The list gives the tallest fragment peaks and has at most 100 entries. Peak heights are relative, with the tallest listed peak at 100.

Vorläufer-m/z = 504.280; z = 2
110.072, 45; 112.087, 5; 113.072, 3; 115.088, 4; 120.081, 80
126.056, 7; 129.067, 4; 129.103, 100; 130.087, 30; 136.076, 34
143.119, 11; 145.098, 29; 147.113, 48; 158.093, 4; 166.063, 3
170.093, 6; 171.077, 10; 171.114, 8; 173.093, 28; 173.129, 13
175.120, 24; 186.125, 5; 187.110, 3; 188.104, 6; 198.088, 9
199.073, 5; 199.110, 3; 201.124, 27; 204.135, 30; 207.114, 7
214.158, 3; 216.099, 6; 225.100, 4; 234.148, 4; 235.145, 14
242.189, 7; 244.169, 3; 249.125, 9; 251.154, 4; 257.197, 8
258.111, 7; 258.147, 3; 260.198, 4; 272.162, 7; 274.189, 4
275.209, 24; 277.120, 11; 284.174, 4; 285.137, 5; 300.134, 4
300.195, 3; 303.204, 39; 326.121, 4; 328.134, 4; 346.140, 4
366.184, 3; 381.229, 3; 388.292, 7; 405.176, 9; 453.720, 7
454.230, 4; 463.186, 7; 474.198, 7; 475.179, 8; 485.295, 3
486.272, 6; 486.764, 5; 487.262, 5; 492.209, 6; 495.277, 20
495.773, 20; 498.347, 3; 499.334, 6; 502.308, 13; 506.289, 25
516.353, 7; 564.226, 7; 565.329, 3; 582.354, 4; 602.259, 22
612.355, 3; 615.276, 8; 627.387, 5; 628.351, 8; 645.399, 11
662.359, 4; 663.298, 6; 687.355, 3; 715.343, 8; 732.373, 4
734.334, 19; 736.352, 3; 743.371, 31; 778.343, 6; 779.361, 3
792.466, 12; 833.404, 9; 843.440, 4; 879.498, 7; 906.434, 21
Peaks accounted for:
m/z 129.103: y1-18
m/z 120.081: imm. F
m/z 147.113: y1
m/z 130.087: y1-17
m/z 275.209: y2
m/z 602.259: b5-18
m/z 495.277: parent-18^2
m/z 495.773: parent-17^2
m/z 792.466: y6
m/z 645.399: y5
m/z 405.176: internal FEQ
m/z 198.088: b2-18
m/z 715.343: b6-18
m/z 257.197: y2-18
m/z 879.498: y7
m/z 474.198: b4-18
m/z 516.353: y4
m/z 388.292: y3
m/z 492.209: b4
m/z 188.104: a2
m/z 216.099: b2
m/z 199.073: b2-17
m/z 627.387: y5-18
m/z 346.140: b3-17
m/z 843.440: b7-18
Best hit: QSFEQIKK (99%)
Modified residues: none; Theoretical neutral mass: 1006.5447 Da; Cleavages seen: 7 of 7; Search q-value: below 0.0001; Residues whose order the peaks leave open: none

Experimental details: The protease here was trypsin. Frag. method: HCD.